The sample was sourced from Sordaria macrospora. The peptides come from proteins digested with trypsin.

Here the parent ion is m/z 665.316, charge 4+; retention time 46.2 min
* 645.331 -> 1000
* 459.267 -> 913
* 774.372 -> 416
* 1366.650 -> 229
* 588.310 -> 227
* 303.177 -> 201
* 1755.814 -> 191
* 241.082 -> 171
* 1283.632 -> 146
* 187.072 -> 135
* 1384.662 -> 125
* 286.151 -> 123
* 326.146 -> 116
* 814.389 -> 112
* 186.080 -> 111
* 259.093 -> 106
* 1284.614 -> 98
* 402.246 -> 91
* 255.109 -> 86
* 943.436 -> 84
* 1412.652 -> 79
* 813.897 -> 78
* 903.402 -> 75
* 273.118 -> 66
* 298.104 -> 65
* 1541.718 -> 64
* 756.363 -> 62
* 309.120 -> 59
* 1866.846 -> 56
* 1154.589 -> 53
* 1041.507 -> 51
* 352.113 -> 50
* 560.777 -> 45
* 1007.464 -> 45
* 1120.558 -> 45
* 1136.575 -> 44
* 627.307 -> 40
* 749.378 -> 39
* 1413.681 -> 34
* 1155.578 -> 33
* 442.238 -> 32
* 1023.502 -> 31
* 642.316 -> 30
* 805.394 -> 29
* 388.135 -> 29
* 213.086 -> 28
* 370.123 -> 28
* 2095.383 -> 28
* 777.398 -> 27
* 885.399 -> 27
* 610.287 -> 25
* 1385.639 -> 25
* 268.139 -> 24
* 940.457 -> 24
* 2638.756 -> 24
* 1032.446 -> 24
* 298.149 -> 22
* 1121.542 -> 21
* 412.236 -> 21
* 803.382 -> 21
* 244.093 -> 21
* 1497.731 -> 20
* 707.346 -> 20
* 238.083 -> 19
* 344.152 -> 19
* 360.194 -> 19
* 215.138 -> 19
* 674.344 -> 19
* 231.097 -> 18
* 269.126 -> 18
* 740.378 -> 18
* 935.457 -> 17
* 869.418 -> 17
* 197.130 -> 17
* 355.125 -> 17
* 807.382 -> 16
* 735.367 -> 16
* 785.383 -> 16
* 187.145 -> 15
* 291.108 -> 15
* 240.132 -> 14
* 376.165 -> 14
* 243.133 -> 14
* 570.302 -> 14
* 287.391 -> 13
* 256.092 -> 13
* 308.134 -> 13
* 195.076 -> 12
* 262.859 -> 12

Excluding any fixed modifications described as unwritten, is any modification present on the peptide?
Nope.

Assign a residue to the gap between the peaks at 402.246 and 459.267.
A difference of 57.021 is observed; it matches glycine (G), residue mass 57.021.

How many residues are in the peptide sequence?
Residues: 23.

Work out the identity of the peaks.
y6 at 645.331 | y4 at 459.267 | y7 at 774.372 | b12-H2O at 1366.650 | y5 at 588.310 | y2 at 303.177 | b15 at 1755.814 | int(EE-H2O) at 241.082 | b11 at 1283.632 | int(EG) at 187.072 | b12 at 1384.662 | y2-NH3 at 286.151 | b4-H2O at 326.146 | int(EE) at 259.093 | y3 at 402.246 | b3-H2O at 255.109 | y16-H2O 2+ at 943.436 | b14 2+ at 813.897 | y8 at 903.402 | b3 at 273.118 | y7-H2O at 756.363 | b16-H2O at 1866.846 | b10 2+ at 560.777 | b9 at 1007.464 | b10 at 1120.558 | b13 2+ at 749.378 | y4-NH3 at 442.238 | b11 2+ at 642.316 | b14-NH3 2+ at 805.394 | int(EEE) at 388.135 | int(EEE-H2O) at 370.123 | int(PWKDHL) at 777.398 | y8-H2O at 885.399 | y9 at 1032.446 | int(PWK) at 412.236 | int(GEG) at 244.093 | b13 at 1497.731 | b4 at 344.152 | int(TL) at 215.138 | int(EE-CO) at 231.097 | b13-H2O 2+ at 740.378 | b15-H2O 2+ at 869.418 | int(TL-CO) at 187.145 | int(LE) at 243.133 | y5-H2O at 570.302 | b3-NH3 at 256.092

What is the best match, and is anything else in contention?
GQSAPWKDHLYTLEEEEGEGVQR [99%]

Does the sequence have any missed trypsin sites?
Cleavage was missed after K7, for a total of 1.

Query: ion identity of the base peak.
m/z 645.331 is due to y6, that is, the last 6 residues (GEGVQR), charge 1+.

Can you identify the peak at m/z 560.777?
m/z 560.777 is identified as b10 2+, representing the first 10 residues (GQSAPWKDHL), charge 2+.

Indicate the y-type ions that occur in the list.
y2, y3, y4, y5, y6, y7, y8 and y9.